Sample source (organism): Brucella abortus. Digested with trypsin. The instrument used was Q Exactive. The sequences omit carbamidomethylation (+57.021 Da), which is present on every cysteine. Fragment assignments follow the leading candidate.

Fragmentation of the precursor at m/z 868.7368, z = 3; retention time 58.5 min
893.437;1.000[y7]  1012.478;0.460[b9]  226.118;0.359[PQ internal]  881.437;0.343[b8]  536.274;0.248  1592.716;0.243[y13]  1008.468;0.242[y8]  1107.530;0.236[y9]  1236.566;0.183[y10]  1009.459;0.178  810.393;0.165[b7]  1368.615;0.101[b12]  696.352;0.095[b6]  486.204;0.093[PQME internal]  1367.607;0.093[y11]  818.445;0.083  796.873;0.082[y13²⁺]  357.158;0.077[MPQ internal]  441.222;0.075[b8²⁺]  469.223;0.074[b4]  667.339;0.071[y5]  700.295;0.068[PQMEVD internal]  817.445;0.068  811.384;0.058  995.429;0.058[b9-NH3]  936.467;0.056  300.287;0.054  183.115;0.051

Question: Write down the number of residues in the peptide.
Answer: It has 22 residues.

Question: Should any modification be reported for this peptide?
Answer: None.

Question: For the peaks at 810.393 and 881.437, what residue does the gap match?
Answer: The step is 71.044; alanine (A) has residue mass 71.037 and matches it.

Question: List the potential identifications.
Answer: HSMILNNAMPQMEVDPETYEVR [99%]

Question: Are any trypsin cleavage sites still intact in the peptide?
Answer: None present.

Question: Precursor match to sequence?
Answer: The calculated m/z is 868.7346, so the error is +2.6 ppm.